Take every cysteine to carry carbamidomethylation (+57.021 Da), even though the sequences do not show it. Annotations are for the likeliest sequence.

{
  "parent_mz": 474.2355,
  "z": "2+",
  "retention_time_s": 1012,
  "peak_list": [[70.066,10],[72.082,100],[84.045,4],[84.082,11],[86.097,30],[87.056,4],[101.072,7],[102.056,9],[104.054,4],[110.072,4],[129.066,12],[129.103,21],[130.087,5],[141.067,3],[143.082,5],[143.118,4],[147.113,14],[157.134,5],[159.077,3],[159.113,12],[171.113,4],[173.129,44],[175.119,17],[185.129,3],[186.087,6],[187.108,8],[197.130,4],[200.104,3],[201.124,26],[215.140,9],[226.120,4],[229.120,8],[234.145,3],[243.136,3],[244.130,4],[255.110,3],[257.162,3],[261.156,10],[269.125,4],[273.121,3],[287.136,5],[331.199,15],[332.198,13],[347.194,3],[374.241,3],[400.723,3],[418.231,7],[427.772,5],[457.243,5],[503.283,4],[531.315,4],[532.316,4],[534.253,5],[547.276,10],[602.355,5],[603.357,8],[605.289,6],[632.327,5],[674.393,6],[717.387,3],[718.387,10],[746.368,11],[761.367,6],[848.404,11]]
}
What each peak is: y1 +K at 147.113; y3 +NL at 374.241; y4 +E at 503.283; y5 +E at 632.327; y6 +E at 761.367; y7 +S at 848.404; b2 +VS at 187.108; y1-H2O at 129.103; y1-NH3 at 130.087; a2 at 159.113; imm. V at 72.082; imm. E-H2O at 84.045; imm. K-NH3 at 84.082; imm. L/I at 86.097; imm. N at 87.056; imm. E at 102.056
Putative peptide: VSEEENLK
Estimated probability: 95%
Could also be: none
Modified residues: none | Cleavages seen: 6 of 7 | Source protein: RRP15-like protein (RRP15, Q9Y3B9) | Taxon: Homo sapiens | Precursor neutral mass: 946.456 Da

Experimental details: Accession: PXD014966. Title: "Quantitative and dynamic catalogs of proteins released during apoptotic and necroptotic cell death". This one is from Homo sapiens. Sample conditions: time: 3 h; method: label-free. Enzymatic digestion was performed using trypsin. The experiment used HCD for fragmentation.